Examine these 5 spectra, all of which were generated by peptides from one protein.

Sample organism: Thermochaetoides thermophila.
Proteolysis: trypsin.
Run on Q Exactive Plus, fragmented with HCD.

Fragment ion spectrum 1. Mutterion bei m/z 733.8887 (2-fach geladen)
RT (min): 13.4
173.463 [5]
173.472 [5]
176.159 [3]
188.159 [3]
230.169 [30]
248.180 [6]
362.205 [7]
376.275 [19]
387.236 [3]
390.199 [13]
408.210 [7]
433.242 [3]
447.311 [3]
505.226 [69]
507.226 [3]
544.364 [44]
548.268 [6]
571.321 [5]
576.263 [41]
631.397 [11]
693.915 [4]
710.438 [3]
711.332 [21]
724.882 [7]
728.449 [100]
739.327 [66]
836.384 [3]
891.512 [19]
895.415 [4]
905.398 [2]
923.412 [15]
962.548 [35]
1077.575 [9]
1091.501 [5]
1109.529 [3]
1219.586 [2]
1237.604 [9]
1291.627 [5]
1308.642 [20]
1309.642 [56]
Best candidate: [TMT6plex]-C[Carbamidomethyl]N[Deamidated]AYPSPAK[TMT6plex]
Match confidence: 0.99
Fragment ions:
y1	376.275
y2	447.311
y3	544.364
y4	631.397
y5	728.449
y6	891.512
y7	962.548
y8	1077.575
b1	390.199
b2	505.226
b3	576.263
b4	739.327
b5	836.384
b6	923.412
b8	1091.501
y5-H2O	710.438
b6-H2O	905.398
a1	362.205
a3	548.268
a4	711.332
a6	895.415
parent-H2O++	724.882
cleaved tag	230.169

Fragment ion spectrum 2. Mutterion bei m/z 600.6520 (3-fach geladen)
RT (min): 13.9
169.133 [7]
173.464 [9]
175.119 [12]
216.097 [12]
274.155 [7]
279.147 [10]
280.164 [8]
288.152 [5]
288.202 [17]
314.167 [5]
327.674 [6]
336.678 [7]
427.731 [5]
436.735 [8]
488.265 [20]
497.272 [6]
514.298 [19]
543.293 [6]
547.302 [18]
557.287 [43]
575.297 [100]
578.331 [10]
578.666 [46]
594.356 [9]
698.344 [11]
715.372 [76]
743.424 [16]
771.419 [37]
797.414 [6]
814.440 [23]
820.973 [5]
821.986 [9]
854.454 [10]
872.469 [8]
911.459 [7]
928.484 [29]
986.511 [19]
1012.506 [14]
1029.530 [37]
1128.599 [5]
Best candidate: [TMT6plex]-GSNSPVTNVNSPEIR
Match confidence: 0.99
Fragment ions:
y1	175.119
y2	288.202
y4	514.298
y6	715.372
y7	814.440
y8	928.484
y9	1029.530
y10	1128.599
b3	488.265
b4	575.297
b6	771.419
b7	872.469
b8	986.511
y4-NH3	497.272
y6-NH3	698.344
y7-NH3	797.414
y8-NH3	911.459
y9-NH3	1012.506
b4-H2O	557.287
b7-H2O	854.454
a4	547.302
a6	743.424
int(TN)	216.097

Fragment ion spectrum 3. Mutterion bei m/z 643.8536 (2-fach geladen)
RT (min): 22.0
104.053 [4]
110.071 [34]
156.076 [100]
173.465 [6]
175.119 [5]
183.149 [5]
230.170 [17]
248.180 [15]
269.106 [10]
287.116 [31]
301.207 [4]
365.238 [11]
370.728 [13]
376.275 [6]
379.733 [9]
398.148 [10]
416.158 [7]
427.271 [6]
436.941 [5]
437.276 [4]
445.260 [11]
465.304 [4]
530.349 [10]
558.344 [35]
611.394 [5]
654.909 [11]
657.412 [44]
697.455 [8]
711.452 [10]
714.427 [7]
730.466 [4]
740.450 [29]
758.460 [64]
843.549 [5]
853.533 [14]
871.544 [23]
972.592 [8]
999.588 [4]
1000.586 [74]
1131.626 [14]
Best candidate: [TMT6plex]-AGSIVTIEMH
Match confidence: 0.99
Fragment ions:
y1	156.076
y2	287.116
y3	416.158
b1	301.207
b3	445.260
b4	558.344
b5	657.412
b6	758.460
b7	871.544
b8	1000.586
b9	1131.626
y2-H2O	269.106
y3-H2O	398.148
b6-H2O	740.450
b7-H2O	853.533
a4	530.349
a6	730.466
a7	843.549
a8	972.592
immonium M	104.053
immonium H	110.071
cleaved tag	230.170

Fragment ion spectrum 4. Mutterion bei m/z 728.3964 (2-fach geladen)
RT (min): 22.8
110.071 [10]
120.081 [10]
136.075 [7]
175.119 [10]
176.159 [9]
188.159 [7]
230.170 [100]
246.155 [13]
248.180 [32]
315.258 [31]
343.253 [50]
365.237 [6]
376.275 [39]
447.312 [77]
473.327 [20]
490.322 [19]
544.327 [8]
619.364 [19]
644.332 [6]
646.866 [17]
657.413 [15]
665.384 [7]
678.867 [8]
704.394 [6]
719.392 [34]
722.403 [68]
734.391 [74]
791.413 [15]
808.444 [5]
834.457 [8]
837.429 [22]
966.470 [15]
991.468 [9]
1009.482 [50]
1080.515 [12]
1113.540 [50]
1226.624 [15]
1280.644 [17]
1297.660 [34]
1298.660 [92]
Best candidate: [TMT6plex]-IFEDGW[Dioxidation]AK[TMT6plex]
Match confidence: 0.90
Fragment ions:
y1	376.275
y2	447.312
y3	665.384
y4	722.403
y5	837.429
y6	966.470
y7	1113.540
b1	343.253
b2	490.322
b3	619.364
b4	734.391
b5	791.413
b6	1009.482
b7	1080.515
y4-H2O	704.394
b6-H2O	991.468
a1	315.258
parent-H2O++	719.392
immonium F	120.081
cleaved tag	230.170

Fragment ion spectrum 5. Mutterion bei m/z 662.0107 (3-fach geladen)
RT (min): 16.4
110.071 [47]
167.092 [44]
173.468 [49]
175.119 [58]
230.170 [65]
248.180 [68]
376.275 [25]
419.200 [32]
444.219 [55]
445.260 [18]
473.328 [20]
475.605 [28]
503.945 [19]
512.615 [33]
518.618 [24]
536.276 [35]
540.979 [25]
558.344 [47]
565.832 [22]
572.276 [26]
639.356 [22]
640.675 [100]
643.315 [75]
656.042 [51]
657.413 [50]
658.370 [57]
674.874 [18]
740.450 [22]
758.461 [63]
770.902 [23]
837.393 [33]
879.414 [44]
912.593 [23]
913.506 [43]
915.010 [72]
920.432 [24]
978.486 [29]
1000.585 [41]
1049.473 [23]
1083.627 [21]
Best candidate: [TMT6plex]-AGSIVTIEM[Oxidation]H[Carbamidomethyl]AQPGDR
Match confidence: 0.90
Fragment ions:
y1	175.119
y4	444.219
y5	572.276
y6	643.315
y7	837.393
y7++	419.200
b3	445.260
b4	558.344
b5	657.413
b6	758.461
b8	1000.585
b12++	770.902
y8-CH4SO	920.432
y9-CH4SO	1049.473
b6-H2O	740.450
b9-CH4SO	1083.627
parent-CH4SO+++	640.675
immonium H	110.071
cleaved tag	230.170

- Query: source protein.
  lytic cellulose monooxygenase (C4-dehydrogenating) (CTHT_0022130, G0S408, Chaetomium thermophilum).

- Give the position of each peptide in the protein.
  GSNSPVTNVNSPEIR (42-56), CNAYPSPAK (57-65), AGSIVTIEMH (72-81), AGSIVTIEMHAQPGDR (72-87), IFEDGWAK (124-131).

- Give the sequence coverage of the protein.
  The coverage comes to 48 of 322 residues, or 15%.